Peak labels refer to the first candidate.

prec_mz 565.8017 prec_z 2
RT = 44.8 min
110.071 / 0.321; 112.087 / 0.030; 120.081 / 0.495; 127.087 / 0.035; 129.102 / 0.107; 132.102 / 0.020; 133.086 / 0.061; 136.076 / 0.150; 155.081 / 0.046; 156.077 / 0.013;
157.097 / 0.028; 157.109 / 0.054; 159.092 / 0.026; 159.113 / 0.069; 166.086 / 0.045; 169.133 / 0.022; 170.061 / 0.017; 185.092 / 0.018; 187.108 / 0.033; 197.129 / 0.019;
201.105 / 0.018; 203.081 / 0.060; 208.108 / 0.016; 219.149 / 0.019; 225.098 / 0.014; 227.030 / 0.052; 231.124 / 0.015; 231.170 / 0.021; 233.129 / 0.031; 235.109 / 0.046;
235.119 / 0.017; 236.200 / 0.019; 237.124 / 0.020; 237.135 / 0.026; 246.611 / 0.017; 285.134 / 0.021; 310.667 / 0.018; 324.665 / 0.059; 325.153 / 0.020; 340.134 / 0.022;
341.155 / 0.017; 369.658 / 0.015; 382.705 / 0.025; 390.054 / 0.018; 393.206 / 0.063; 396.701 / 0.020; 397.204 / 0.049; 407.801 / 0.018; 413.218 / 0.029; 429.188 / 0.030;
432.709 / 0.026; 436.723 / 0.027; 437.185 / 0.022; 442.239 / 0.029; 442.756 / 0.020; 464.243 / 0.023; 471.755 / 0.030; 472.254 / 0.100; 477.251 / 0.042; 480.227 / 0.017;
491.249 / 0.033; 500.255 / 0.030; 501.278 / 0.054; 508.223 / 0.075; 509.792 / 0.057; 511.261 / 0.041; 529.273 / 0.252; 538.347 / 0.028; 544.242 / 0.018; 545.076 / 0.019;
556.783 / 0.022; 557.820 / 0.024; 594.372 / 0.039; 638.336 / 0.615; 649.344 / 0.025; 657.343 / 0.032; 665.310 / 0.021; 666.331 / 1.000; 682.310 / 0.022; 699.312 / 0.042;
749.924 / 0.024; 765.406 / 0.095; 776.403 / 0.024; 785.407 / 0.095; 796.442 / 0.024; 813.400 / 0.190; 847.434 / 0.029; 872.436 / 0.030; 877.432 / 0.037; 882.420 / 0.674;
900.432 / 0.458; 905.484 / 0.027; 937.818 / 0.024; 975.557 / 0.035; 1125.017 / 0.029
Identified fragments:
- H immonium, 110.071
- R-NH3 immonium, 112.087
- F immonium, 120.081
- y(1), 132.102
- int(PS-CO), 157.097
- int(SV-CO), 159.113
- int(PS), 185.092
- int(SV), 187.108
- int(SH), 225.098
- y(2), 231.170
- int(FS), 235.109
- b(2)-NH3, 237.135
- int(HF), 285.134
- b(6)-H2O++, 324.665
- b(6)-NH3++, 325.153
- b(4), 442.239
- b(9)-H2O++, 491.249
- b(9)++, 500.255
- a(5), 501.278
- b(5)-H2O, 511.261
- b(5), 529.273
- a(6), 638.336
- b(6), 666.331
- a(7), 785.407
- b(7), 813.400
- a(8), 872.436
- y(8), 877.432
- b(8)-H2O, 882.420
- b(8), 900.432
Top candidate: RPSTSHFSVL [99%]
Mods: none
Calculated monoisotopic mass: 1129.5880 Da
Precursor mass error: +0.7 ppm
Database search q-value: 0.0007

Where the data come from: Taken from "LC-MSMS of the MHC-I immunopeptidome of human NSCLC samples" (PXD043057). Derived from Homo sapiens. Proteogenomic study of the MHC class I immunopeptidome of primary non-small cell lung cancer tumors, using sample-specific RNA-seq databases to identify MHC I-associated peptides and classify them as mutated or unmutated tumor antigens. All runs are tumor samples from individual patients, some injected twice, with no treatment or control groups. Sample conditions: material: lung tumor tissue; clinical group: non-small cell lung carcinoma; extract: MHC class I immunoprecipitation (W6/32), eluted peptides. The peptides were measured without protease digestion. Acquisition instrument: orbitrap.